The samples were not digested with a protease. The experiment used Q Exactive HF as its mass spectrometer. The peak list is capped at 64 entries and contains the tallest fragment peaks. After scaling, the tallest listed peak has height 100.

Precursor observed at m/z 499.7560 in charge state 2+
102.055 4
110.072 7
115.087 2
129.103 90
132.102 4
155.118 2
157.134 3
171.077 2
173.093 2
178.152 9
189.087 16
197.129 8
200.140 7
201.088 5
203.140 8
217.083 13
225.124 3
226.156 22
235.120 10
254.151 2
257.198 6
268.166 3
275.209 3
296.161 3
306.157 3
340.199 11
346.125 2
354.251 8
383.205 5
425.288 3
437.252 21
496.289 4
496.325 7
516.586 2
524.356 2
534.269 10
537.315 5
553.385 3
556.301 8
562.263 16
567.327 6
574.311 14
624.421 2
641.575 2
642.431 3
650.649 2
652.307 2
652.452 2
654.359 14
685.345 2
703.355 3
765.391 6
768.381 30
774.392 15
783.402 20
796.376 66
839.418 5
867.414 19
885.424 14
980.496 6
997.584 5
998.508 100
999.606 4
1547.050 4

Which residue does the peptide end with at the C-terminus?
Leucine or isoleucine [L/I].

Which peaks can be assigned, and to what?
ion	m/z
p	998.51
b7	796.38
a7	768.38
y4	437.25
b8	867.41
b5	562.26
y7	774.39
y5	574.31
y3	340.20
a5	534.27
y2	203.14
a2	197.13
immonium H	110.07
a8	839.42
y1	132.10
immonium E	102.06
b2	225.12
b3	296.16
y6	703.36
a3	268.17
internal-PHA	306.16
y6-H2O	685.35

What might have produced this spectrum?
(pyro)-QLAEHPHAL
Confidence in the match: 0.99
Also possible: none

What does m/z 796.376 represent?
mz=796.376; ion=b7; description=the first 7 residues (QLAEHPH), charge 1+